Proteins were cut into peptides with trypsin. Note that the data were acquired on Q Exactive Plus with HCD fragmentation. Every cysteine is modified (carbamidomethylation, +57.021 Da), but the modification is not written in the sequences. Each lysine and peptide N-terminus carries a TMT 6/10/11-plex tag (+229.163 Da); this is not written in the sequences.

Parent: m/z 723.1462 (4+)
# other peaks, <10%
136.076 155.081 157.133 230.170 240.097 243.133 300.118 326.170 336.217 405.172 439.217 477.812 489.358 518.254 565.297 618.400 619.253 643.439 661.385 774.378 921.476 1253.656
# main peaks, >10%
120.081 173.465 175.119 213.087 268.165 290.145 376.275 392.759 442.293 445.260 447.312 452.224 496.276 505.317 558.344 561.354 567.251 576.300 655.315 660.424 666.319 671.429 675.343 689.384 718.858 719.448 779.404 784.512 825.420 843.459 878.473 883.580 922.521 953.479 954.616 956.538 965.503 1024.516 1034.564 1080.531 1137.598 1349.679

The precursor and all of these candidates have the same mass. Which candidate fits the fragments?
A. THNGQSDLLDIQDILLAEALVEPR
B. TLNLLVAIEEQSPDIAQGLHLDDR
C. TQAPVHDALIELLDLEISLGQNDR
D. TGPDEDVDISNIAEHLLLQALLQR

Candidate B.

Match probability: 90%
Fragment ions: 175.119 (y1); 213.087 (int PD); 230.170 (whole tag); 243.133 (int IE); 290.145 (y2); 300.118 (int SPD); 326.170 (int PDI); 405.172 (y3); 518.254 (y4); 558.344 (b3); 655.315 (y5); 671.429 (b4); 675.343 (y12++); 718.858 (y13++); 774.378 (y14-NH3++); 784.512 (b5); 825.420 (y7); 883.580 (b6); 953.479 (y8); 954.616 (b7); 1024.516 (y9); 1137.598 (y10); 1349.679 (y12)